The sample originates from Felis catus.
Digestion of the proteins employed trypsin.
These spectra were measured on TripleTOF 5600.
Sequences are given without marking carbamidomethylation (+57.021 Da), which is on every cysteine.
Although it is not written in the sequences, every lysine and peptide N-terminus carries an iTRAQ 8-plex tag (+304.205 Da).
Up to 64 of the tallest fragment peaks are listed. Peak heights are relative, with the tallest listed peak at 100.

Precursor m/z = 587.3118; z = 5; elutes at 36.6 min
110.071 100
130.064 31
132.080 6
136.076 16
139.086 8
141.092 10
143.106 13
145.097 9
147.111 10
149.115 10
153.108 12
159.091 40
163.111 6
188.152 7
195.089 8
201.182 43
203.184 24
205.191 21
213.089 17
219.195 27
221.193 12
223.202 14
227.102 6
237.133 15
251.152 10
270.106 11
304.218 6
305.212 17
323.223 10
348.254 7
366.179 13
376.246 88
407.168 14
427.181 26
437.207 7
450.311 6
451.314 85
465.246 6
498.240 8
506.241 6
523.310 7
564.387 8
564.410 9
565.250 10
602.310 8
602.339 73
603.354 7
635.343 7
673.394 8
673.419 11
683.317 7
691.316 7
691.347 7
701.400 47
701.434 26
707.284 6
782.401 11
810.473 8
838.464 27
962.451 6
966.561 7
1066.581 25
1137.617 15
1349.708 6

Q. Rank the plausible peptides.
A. APEVHLDAPDVDVHGPDWNLK
ID confidence: very high, 99%

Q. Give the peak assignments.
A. {"110.071": "Imm-H", "159.091": "Imm-W", "195.089": "int HG", "227.102": "int PE", "237.133": "int VH", "270.106": "int GPD", "305.212": "tag ion", "348.254": "a1", "376.246": "b1", "427.181": "int PDVD", "451.314": "y1", "465.246": "int VHLD", "564.410": "y2", "602.339": "b3", "673.419": "a4", "701.400": "b4", "782.401": "b12 2+", "810.473": "a5", "838.464": "b5", "1066.581": "b7", "1137.617": "b8", "1349.708": "b10"}

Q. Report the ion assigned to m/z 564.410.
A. The ion y2 gives the peak at m/z 564.410; it corresponds to the last 2 residues (LK), charge 1+.

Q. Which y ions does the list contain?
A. y1 and y2.

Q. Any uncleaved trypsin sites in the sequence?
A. Missed sites: 0.